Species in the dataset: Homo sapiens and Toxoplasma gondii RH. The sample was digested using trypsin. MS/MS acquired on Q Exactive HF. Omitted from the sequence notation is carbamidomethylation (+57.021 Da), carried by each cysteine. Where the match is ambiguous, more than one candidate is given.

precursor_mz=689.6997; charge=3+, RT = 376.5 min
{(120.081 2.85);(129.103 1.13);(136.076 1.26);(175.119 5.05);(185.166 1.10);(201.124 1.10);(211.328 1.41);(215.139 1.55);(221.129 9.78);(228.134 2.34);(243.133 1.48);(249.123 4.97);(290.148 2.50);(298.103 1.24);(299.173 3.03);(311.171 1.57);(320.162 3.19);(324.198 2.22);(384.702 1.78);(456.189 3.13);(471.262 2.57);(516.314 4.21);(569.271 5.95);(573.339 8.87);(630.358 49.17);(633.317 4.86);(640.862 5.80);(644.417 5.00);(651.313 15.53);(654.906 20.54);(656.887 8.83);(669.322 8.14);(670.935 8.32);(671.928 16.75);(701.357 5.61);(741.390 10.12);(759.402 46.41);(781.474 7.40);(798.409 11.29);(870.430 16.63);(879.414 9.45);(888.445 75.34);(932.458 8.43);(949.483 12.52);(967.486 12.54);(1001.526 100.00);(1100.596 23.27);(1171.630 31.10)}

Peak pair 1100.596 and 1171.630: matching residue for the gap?
The gap is 71.034, which matches alanine (A), residue mass 71.037.

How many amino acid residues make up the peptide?
Length: 19 residues.

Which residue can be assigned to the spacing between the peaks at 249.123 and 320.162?
The gap is 71.039, which matches alanine (A), residue mass 71.037.

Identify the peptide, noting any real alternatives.
#1 TFATTFVQAVLEEGGLLDR: 0.99

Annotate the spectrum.
m/z 120.081: imm F
m/z 175.119: y1
m/z 215.139: internal LE-CO
m/z 221.129: a2
m/z 228.134: internal VQ
m/z 243.133: internal LE
m/z 249.123: b2
m/z 290.148: y2
m/z 299.173: internal VQA
m/z 320.162: b3
m/z 516.314: y4
m/z 573.339: y5
m/z 630.358: y6
m/z 651.313: b6-H2O
m/z 669.322: b6
m/z 741.390: y7-H2O
m/z 759.402: y7
m/z 870.430: y8-H2O
m/z 879.414: b8-NH3
m/z 888.445: y8
m/z 949.483: b9-H2O
m/z 967.486: b9
m/z 1001.526: y9
m/z 1100.596: y10
m/z 1171.630: y11

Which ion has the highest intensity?
The ion observed at m/z 1001.526 is y9. It represents the last 9 residues (LEEGGLLDR), charge 1+.

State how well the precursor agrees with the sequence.
The deviation from the calculated m/z of 689.6967 is +4.3 ppm.

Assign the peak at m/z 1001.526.
The signal at m/z 1001.526 corresponds to y9, namely the last 9 residues (LEEGGLLDR), charge 1+.